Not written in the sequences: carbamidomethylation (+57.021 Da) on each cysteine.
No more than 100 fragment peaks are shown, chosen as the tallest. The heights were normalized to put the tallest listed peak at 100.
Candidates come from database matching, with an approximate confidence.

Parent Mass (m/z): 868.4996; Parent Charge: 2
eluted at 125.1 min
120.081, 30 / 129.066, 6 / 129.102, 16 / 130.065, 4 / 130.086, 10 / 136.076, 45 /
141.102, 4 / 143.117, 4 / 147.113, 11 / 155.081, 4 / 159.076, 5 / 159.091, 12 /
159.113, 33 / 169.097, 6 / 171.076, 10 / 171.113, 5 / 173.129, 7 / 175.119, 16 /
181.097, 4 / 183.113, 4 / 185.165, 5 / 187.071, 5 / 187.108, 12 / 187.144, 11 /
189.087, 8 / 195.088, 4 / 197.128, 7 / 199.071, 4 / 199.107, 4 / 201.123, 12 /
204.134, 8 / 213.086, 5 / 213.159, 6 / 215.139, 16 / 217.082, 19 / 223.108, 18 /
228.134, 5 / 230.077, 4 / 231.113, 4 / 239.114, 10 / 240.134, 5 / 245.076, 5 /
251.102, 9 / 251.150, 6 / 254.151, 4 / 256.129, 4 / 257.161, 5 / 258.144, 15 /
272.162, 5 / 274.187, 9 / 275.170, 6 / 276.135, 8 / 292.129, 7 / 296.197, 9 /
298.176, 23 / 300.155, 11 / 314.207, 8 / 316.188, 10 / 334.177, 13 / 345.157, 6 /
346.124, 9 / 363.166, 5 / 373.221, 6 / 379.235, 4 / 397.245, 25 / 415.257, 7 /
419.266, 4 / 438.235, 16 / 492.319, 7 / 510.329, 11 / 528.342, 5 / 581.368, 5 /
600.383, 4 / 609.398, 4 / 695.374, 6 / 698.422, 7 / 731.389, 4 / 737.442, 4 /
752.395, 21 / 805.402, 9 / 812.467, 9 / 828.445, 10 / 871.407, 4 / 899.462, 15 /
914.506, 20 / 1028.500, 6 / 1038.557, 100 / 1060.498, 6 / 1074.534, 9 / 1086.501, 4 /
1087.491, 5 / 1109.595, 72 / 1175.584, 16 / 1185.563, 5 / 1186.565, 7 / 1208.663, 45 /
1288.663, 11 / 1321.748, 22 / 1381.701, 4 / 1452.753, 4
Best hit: TLTVLVAPENPVVEVR, near certain, 99%
Formula: C78H134N20O24
Calculated mass: 1734.9880 Da
Precursor mass error: -1.9 ppm
Explained intensity: 38%
Bond coverage: 10 of 15
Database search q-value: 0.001
Source protein: Cell adhesion molecule 4 (Cadm4, Q8R464)
Position in protein: 117-132
Observed mass: 1734.985 Da
Stretches of unproven order: T1-L2, P8-E9, P11-E14
Annotated peaks: y1 (175.119), a2 (187.144), b2-H2O (197.128), b2 (215.139), y2-NH3 (257.161), y2 (274.187), int PVV (296.197), b3-H2O (298.176), int LTV (314.207), b3 (316.188), b4-H2O (397.245), b4 (415.257), b5-H2O (510.329), b5 (528.342), b6-H2O (609.398), y6 (698.422), y7 (812.467), y9 (1038.557), y10 (1109.595), y11 (1208.663), y12 (1321.748)

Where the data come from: The biological source of the sample is Mus musculus. Experimental condition: genotype: wild type. Proteolysis: trypsin. Acquired on Q Exactive Plus with HCD.